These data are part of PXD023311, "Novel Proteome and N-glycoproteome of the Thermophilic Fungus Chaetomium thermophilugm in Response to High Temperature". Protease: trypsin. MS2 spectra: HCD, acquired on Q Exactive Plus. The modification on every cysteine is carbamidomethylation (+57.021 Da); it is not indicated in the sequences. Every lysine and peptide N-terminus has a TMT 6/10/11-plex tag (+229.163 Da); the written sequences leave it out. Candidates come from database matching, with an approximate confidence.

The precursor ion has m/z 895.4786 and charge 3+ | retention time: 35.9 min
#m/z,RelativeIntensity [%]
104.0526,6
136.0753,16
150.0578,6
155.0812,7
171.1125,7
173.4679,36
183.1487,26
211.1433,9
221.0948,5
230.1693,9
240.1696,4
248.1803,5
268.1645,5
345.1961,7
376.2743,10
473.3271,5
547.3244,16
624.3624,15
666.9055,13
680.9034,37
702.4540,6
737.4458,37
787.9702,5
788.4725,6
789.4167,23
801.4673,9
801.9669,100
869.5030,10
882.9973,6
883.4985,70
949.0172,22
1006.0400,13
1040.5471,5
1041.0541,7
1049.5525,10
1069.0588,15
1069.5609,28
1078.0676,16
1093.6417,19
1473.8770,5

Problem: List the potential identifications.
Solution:
1) DKPFFPGLIEYMNSGPIVAM	99%

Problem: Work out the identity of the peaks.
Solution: y1 (150.0578), y2 (221.0948), b1 (345.1961), b2 (702.4540), b5 (1093.6417), b5^2 (547.3244), b7^2 (624.3624), b8^2 (680.9034), b9 (1473.8770), b9^2 (737.4458), b10^2 (801.9669), b11^2 (883.4985), b12^2 (949.0172), b13^2 (1006.0400), b14^2 (1049.5525), b15^2 (1078.0676), b14-H2O^2 (1040.5471), b15-H2O^2 (1069.0588), b15-NH3^2 (1069.5609), int(PG) (155.0812), int(GL) (171.1125), int(PI-CO) (183.1487), int(PI) (211.1433), int(PGL) (268.1645), immonium M (104.0526), immonium Y (136.0753), tag ion (230.1693), b14-H2O^2 M+1 (1041.0541)

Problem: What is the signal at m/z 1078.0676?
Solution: The ion observed at m/z 1078.0676 is b15^2. It represents the first 15 residues (DKPFFPGLIEYMNSG), charge 2+.

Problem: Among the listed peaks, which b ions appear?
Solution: b1, b2, b5, b7, b8, b9, b10, b11, b12, b13, b14 and b15.

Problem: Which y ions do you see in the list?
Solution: y1 and y2.

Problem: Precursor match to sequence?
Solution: Calc. m/z 895.4793, error -0.7 ppm.